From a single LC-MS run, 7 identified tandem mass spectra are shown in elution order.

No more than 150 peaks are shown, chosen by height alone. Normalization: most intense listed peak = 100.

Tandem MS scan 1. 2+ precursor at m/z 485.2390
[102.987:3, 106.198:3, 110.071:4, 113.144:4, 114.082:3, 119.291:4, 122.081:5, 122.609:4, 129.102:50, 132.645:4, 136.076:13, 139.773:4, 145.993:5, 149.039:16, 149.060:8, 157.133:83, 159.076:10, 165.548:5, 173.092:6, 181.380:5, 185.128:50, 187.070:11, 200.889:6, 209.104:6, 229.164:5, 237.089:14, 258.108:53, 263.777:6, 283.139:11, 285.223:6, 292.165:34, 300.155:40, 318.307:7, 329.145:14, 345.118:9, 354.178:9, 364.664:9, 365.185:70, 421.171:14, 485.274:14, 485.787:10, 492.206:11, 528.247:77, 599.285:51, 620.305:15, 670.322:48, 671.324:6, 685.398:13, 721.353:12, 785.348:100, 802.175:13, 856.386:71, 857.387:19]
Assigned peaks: y2 +AM[Oxidation] (237.089), y3 +K (365.185), y4 +Y (528.247), y5 +A (599.285), y6 +A (670.322), y7 +D (785.348), y8 +A (856.386), b2 +IA (185.128), b3 +D (300.155), y2-CH4SO (173.092), y7-CH4SO (721.353), a2 (157.133), int AD-CO (159.076), int AD (187.070), int ADA (258.108), int YK (292.165), int ADAA (329.145), int DAAY (421.171), imm Y (136.076), y6 iso1 (671.324), y8 iso1 (857.387)
ID: IADAAYKAM[Oxidation]
Confidence: confident
Mass error: -0.3 ppm
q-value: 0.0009
Protein's organism: Homo sapiens
Order not shown by the fragments: A8-M9

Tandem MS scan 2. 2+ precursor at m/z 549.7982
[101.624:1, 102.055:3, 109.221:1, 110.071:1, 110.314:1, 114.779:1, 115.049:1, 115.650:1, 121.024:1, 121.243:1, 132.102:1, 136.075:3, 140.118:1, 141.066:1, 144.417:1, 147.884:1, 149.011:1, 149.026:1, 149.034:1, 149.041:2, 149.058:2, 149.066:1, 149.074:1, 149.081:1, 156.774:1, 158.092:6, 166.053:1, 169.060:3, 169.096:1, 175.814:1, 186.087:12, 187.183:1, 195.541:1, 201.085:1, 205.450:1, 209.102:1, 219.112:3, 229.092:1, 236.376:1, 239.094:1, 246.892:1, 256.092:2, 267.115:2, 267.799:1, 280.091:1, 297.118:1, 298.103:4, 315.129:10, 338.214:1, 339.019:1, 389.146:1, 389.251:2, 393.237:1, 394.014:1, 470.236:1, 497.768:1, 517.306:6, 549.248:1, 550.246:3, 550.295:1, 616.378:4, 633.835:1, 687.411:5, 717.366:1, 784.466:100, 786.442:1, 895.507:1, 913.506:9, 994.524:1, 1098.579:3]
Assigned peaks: y1 +L (132.102), y3 +RT (389.251), y4 +Q (517.306), y5 +V (616.378), y6 +A (687.411), y7 +P (784.466), y8 +E (913.506), b2 +NA (186.087), b3 +E (315.129), y8-H2O (895.507), b2-NH3 (169.060), b3-H2O (297.118), b3-NH3 (298.103), a2 (158.092), int PA (169.096), int AE (201.085), imm E (102.055)
ID: NAEPAVQRTL
Confidence: confident
Mass error: -1.0 ppm
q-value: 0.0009
Protein's organism: Homo sapiens
Order not shown by the fragments: N1-A2, R8-T9

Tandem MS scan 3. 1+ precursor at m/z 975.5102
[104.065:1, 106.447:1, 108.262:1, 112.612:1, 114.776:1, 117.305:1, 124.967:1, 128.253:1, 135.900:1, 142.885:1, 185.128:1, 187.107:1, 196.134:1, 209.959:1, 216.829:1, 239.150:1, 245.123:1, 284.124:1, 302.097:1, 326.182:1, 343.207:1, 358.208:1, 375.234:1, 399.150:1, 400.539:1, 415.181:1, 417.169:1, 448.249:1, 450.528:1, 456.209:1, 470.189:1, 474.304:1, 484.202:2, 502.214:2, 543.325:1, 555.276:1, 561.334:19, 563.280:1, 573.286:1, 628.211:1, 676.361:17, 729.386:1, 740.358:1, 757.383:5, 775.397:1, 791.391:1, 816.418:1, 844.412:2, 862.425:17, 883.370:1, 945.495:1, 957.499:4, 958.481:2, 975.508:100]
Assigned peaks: y3 +RSL (375.234), y4 +V (474.304), y5 +S (561.334), y6 +D (676.361), y7 +D (791.391), y8 +A (862.425), b2 +LA (185.128), b4 +DD (415.181), b5 +S (502.214), b7 +VR (757.383), b8 +S (844.412), y5-H2O (543.325), b5-H2O (484.202), b7-NH3 (740.358), a7 (729.386), a8 (816.418), p-H2O (957.499), p-NH3 (958.481), p (975.508), int SV (187.107), int ADD (302.097), int SVR (343.207)
ID: LADDSVRSL
Confidence: confident
Mass error: -0.4 ppm
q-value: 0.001
Protein's organism: Homo sapiens
Order not shown by the fragments: none

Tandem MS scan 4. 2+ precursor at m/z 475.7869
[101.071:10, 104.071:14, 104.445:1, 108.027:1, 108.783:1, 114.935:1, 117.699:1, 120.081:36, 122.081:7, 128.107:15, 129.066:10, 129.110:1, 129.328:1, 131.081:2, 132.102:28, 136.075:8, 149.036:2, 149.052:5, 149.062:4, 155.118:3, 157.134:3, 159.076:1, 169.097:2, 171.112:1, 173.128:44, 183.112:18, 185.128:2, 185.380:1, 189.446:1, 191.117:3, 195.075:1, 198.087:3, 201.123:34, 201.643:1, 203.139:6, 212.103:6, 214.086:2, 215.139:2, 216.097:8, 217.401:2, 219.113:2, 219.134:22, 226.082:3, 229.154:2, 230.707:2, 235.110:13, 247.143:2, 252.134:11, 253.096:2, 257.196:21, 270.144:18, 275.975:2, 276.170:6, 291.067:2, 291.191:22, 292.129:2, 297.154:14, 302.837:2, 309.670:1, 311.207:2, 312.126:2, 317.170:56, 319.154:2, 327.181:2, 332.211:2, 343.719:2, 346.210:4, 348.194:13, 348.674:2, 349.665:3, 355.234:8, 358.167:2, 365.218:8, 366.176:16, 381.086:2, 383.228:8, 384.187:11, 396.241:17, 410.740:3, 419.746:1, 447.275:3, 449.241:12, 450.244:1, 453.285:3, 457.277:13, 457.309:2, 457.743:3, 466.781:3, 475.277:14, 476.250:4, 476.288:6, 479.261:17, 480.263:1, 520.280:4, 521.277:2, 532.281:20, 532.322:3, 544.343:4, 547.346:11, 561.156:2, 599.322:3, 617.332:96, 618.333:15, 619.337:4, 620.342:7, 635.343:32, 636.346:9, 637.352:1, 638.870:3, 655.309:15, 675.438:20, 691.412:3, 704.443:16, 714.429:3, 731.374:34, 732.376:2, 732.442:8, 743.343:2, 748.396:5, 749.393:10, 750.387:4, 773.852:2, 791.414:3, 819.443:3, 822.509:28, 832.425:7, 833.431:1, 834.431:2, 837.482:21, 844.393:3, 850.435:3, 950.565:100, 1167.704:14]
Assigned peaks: y1 +L (132.102), y2 +S (219.134), y5 +KSI (547.346), y6 +K (675.438), y7 +F (822.509), y8++ +A (447.275), b2 +GA (129.066), b5 +FKK (532.322), b7 +SI (732.442), y2-H2O (201.123), b7-H2O (714.429), a2 (101.071), a7 (704.443), p-H2O++ (466.781), p (950.565), imm F (120.081)
ID: GAFKKSISL
Confidence: confident
Mass error: -0.4 ppm
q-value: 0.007
Protein's organism: Homo sapiens
Order not shown by the fragments: S6-I7

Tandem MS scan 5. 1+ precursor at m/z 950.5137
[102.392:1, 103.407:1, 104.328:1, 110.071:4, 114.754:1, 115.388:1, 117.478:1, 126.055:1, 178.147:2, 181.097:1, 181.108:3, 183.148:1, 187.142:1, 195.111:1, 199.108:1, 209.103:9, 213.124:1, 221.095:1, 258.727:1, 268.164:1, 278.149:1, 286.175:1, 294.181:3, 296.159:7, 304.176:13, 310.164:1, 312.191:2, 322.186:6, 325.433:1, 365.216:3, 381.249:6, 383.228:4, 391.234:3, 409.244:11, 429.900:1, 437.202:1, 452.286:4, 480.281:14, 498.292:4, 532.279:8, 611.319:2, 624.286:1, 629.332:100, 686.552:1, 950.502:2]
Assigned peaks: y2 +AM (221.095), y5 +PTL (532.279), y6 +P (629.332), b2 +HA (209.103), b3 +I (322.186), y6-H2O (611.319), b5-H2O (498.292), a2 (181.108), int PT-H2O (181.097), int PP (195.111), int PT (199.108), int TLA-H2O (268.164), int PPT-H2O (278.149), int TLA (286.175), int PTL-H2O (294.181), int PPT (296.159), int PTL (312.191), int PTLA (383.228), int IPPT (409.244), int PPTLA (480.281), imm H (110.071)
ID: HAIPPTLAM
Confidence: probable
Mass error: +0.9 ppm
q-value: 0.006
Protein's organism: Homo sapiens
Order not shown by the fragments: H1-A2, P5-L7, A8-M9

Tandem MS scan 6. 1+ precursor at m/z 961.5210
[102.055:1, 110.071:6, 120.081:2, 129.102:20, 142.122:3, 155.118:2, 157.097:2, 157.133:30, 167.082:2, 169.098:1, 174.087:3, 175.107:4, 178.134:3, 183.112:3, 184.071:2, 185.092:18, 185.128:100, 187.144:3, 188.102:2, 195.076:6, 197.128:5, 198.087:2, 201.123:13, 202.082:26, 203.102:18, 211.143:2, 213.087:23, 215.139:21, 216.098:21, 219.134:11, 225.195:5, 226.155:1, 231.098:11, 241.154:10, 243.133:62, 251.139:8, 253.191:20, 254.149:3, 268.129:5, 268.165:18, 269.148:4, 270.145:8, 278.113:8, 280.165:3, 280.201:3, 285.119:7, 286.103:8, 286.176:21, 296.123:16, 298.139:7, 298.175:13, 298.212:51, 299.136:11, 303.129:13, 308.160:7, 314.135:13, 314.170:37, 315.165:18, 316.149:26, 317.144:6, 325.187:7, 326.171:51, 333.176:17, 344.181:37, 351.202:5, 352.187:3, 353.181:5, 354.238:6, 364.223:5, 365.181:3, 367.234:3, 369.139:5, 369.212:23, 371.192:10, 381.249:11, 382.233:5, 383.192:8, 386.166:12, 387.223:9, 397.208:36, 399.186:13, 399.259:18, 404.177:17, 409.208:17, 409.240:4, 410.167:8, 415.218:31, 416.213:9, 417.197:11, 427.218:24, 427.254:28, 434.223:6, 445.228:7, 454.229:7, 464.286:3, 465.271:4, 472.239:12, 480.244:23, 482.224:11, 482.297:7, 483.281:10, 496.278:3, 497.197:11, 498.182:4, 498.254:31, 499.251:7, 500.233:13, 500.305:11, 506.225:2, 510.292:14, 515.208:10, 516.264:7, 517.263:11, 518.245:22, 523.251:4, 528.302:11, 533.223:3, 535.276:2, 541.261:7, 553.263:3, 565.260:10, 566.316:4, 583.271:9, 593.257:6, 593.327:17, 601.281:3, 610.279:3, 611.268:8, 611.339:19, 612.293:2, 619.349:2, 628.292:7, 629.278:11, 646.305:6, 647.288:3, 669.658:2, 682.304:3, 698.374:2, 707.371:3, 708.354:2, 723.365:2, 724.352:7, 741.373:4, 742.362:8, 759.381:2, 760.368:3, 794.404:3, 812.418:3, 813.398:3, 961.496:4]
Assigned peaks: y2 +SL (219.134), y3 +N (333.176), y4 +T (434.223), y5 +T (535.276), b2 +LA (185.128), b3 +L (298.212), b4 +E (427.254), b5 +T (528.302), y2-H2O (201.123), y3-H2O (315.165), y4-H2O (416.213), y4-NH3 (417.197), y5-H2O (517.263), y5-NH3 (518.245), y6-H2O (646.305), y6-NH3 (647.288), y7-H2O (759.381), y7-NH3 (760.368), b4-H2O (409.240), b5-H2O (510.292), b6-H2O (611.339), b8-H2O (812.418), b8-NH3 (813.398), a2 (157.133), a4 (399.259), a5 (500.305), int TNS-H2O (285.119), int TTN-H2O (299.136), int TNS (303.129), int ALE (314.170), int TTN (317.144), int LET-H2O (326.171), int LET (344.181), int TTNS (404.177), int ALET (415.218), int LETT (445.228), imm E (102.055)
ID: LALETTNSL
Confidence: probable
Next best: VSVELTNSL [unlikely]
More than one sequence is compatible with the scan.
Mass error: +1.0 ppm
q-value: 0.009
Protein's organism: Homo sapiens
Order not shown by the fragments: L1-A2, S8-L9

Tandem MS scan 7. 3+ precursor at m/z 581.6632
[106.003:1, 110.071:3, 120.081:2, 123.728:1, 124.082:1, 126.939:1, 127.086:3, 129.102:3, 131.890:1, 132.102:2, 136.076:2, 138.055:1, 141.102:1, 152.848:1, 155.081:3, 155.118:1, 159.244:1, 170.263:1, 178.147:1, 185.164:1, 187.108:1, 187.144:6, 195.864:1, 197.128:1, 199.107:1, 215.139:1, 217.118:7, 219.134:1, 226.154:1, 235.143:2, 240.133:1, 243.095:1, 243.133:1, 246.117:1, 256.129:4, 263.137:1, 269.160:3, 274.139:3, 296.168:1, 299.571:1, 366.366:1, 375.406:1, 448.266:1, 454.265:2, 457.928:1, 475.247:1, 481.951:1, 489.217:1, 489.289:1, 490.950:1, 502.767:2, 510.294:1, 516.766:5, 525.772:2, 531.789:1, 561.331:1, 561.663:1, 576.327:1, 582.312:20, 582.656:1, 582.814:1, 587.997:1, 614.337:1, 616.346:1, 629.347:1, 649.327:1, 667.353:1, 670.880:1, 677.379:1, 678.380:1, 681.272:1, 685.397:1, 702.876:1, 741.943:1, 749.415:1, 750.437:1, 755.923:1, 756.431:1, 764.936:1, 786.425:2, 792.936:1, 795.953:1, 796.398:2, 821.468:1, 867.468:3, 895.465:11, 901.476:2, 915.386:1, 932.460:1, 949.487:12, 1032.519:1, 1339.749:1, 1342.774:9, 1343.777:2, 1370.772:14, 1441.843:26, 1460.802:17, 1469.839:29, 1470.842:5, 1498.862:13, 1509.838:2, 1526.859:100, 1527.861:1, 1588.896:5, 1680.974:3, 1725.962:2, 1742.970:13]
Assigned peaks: y2 +PT (217.118), y3 +G (274.139), y13 (1460.802), y14 +K (1588.896), b2 +GP (155.081), b11++ (629.347), b12 +L (1370.772), b13 +V (1469.839), b14 +G (1526.859), y2-H2O (199.107), y3-H2O (256.129), b12-NH3++ (677.379), b14-NH3 (1509.838), a2 (127.086), a12 (1342.774), a13 (1441.843), a14 (1498.862), p (1742.970), int PK (226.154), imm F (120.081), a12 iso1 (1343.777), b13 iso1 (1470.842), b14 iso1 (1527.861)
ID: GPKPLFRRMSSLVGPT
Confidence: probable
Mass error: +0.9 ppm
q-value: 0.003
Protein's organism: Homo sapiens
Order not shown by the fragments: G1-P2, P4-S11, P15-T16
Looks chimeric with: TIYDRFVHL, 2+, precursor 582.31. Ions: y1 (132.102), b2 (215.139), y2 (269.160), b5 (649.327), y6 (786.425), b6 (796.398), b7 (895.465), y7 (949.487), b8 (1032.519)

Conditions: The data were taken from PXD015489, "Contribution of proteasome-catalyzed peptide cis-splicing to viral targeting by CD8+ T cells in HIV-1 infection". Sample source (organism): Homo sapiens. Cells lysed, HLA-I complexes immunoprecipitated with W6/32, peptides acid-eluted, RP-HPLC fractionated (odd/even pools without beta2-microglobulin), label-free LC-MS/MS on Orbitrap Fusion Lumos with de novo sequencing. Sample conditions: strain: CD4.221 HLA-C*03:03 transfectant; material: B cell line cells; treatment: HIV-1 NL4-3 infection; extract: HLA class I-bound peptides (W6/32 immunoprecipitation). Data were acquired on peptides that had not been treated with a protease. Spectra from Orbitrap Fusion Lumos.